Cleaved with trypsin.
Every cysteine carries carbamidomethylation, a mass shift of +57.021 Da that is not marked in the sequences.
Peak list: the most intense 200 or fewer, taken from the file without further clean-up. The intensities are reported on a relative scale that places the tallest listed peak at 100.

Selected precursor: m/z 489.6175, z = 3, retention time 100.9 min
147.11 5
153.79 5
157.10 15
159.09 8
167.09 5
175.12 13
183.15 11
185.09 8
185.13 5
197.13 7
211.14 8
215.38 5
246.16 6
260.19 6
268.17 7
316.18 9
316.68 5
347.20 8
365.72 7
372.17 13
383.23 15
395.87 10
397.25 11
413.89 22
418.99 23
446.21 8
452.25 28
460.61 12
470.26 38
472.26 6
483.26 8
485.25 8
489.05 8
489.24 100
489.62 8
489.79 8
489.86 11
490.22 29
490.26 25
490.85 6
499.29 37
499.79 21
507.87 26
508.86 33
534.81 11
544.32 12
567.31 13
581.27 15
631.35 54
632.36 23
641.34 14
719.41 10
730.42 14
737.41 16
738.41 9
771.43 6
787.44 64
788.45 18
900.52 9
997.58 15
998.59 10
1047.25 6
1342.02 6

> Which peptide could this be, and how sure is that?
- SPLTAPLGVSFHLK [very high]

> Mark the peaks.
787.44 y7+, 631.35 y5+, 470.26 b5+, 499.29 y9++, 452.25 b5-H2O+, 632.36 y5+ iso1, 499.79 y9++ iso1, 788.45 y7+ iso1, 737.41 b8+, 997.58 y9+, 383.23 int. PLTA, 157.10 a2+, 730.42 y6+, 372.17 int. SFH, 567.31 b6+, 544.32 y4+, 460.61 y13+++, 397.25 y3+, 183.15 int. PL-CO, 534.81 y10++, 719.41 b8-H2O+, 900.52 y8+, 738.41 b8+ iso1, 316.18 y5++, 211.14 int. PL, 485.25 int. SFHL, 185.09 b2+, 489.62 p+++, 268.17 int. PLG, 365.72 y6++, 260.19 y2+, 147.11 y1+, 316.68 y5++ iso1